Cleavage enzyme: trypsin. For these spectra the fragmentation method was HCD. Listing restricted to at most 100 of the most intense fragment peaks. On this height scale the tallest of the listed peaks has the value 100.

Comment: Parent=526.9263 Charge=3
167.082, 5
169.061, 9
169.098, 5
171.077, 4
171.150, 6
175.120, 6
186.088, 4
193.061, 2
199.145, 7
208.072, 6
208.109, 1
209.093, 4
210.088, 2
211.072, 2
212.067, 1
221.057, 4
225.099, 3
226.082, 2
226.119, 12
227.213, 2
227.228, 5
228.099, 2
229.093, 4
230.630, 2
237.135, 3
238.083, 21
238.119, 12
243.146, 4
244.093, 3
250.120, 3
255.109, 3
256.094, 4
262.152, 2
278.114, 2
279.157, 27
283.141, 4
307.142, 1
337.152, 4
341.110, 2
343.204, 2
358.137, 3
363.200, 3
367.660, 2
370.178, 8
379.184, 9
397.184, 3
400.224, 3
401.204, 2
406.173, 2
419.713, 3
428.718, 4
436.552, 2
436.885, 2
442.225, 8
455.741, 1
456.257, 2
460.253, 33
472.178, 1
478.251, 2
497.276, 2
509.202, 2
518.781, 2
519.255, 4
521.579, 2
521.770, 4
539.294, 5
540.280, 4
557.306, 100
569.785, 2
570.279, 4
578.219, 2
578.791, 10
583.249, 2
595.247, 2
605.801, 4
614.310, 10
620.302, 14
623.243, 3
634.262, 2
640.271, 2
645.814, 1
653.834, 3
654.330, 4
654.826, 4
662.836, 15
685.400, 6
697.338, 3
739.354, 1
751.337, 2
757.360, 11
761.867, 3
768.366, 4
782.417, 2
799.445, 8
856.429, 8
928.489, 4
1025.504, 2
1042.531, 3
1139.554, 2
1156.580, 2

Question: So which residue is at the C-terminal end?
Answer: Arginine [R].

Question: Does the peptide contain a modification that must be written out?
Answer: Yes, it carries dehydration on S3.

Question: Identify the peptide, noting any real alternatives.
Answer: GQS[Dehydrated]PANNENKPPTSR [0.90]

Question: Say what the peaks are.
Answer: 557.31 is y(5), 460.25 is y(4), 279.16 is y(5)(2+), 238.08 is b(3)-NH3, 662.84 is y(12)(2+), 238.12 is S[Dehydrated]PA internal, 614.31 is y(11)(2+), 578.79 is y(10)(2+), 169.06 is b(2)-NH3, 442.23 is y(12)(3+), 799.45 is y(7), 685.40 is y(6), 175.12 is y(1), 167.08 is S[Dehydrated]P internal, 539.29 is y(5)-H2O, 169.10 is PA internal, 540.28 is y(5)-NH3, 654.83 is y(12)-H2O(2+) 2nd isotope, 654.33 is y(12)-H2O(2+) isotope, 243.15 is NK internal, 521.77 is y(9)(2+), 186.09 is b(2), 229.09 is NN internal, 570.28 is y(10)-NH3(2+), 605.80 is y(11)-NH3(2+), 928.49 is y(8), 283.14 is PAN internal, 653.83 is y(12)-H2O(2+), 400.22 is y(7)(2+), 244.09 is NE internal, 397.18 is PANN internal, 358.14 is NNE internal, 255.11 is b(3), 363.20 is y(3), 1042.53 is y(9), 640.27 is PANNEN internal, 230.63 is y(4)(2+), 226.08 is NE-H2O internal, 782.42 is y(7)-NH3, 1156.58 is y(10), 1139.55 is y(10)-NH3, 406.17 is b(5)-NH3, 634.26 is b(7)-NH3, 569.79 is y(10)-H2O(2+), 262.15 is y(2), 1025.50 is y(9)-NH3, 343.20 is y(6)(2+), 472.18 is NNEN internal, 455.74 is y(8)-H2O(2+)